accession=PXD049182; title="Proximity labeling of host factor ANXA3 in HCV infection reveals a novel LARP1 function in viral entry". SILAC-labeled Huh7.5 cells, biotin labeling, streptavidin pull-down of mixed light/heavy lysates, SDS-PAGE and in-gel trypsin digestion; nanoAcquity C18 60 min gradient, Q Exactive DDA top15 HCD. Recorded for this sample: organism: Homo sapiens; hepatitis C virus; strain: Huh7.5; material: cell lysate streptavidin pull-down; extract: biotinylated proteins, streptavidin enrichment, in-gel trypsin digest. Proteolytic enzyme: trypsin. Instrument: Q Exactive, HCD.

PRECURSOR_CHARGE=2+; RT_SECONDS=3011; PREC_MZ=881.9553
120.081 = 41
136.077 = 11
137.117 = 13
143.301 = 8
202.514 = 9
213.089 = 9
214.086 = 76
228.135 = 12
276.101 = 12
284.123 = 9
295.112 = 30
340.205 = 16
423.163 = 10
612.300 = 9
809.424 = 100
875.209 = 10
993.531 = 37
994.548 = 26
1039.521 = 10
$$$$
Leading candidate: FM[Oxidation]QTFVLAPEGSVANK[Label:13C(6)15N(2)], probability 75%; else something else, probability 25%
Precursor neutral mass: 1761.896 Da
Fragment ions: 120.081 [immonium F], 137.117 [y1-H2O], 276.101 [internal-M[Oxidation]Q], 284.123 [internal-PEG], 295.112 [b2], 340.205 [y3], 423.163 [b3], 809.424 [y8], 993.531 [y10]